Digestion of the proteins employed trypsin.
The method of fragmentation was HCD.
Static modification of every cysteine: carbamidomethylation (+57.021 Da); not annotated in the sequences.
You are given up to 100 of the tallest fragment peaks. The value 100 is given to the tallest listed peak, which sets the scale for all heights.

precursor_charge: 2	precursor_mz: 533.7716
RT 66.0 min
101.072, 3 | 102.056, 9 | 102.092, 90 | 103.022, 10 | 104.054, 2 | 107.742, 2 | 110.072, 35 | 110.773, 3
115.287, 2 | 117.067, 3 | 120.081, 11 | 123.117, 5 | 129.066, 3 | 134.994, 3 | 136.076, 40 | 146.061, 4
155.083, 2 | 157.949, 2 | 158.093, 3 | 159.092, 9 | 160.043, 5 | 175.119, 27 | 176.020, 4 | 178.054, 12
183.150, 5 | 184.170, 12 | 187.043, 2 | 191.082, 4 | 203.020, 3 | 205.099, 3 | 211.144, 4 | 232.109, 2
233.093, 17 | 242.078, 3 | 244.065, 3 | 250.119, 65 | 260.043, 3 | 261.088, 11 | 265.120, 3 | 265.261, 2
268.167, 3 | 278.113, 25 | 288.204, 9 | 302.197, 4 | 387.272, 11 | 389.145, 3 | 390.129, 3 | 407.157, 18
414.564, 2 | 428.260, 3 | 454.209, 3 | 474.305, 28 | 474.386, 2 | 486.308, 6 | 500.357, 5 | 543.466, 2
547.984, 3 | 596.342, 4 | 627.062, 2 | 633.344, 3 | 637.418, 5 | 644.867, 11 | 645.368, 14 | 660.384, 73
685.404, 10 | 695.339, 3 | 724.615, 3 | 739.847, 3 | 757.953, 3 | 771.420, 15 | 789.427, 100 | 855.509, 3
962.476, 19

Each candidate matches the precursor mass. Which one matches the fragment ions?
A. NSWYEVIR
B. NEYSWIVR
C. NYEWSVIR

C; NYEWSVIR. Matched b and y ion counts: 3 for A, 4 for B and 8 for C.

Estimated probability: 99%
Ion assignments: 789.427 [y6] | 660.384 [y5] | 250.119 [a2] | 136.076 [Imm-Y] | 474.305 [y4] | 175.119 [y1] | 278.113 [b2] | 407.157 [b3] | 771.420 [y6-H2O] | 261.088 [b2-NH3] | 387.272 [y3] | 159.092 [Imm-W] | 102.056 [Imm-E] | 288.204 [y2] | 389.145 [b3-H2O] | 390.129 [b3-NH3] | 158.093 [y1-NH3]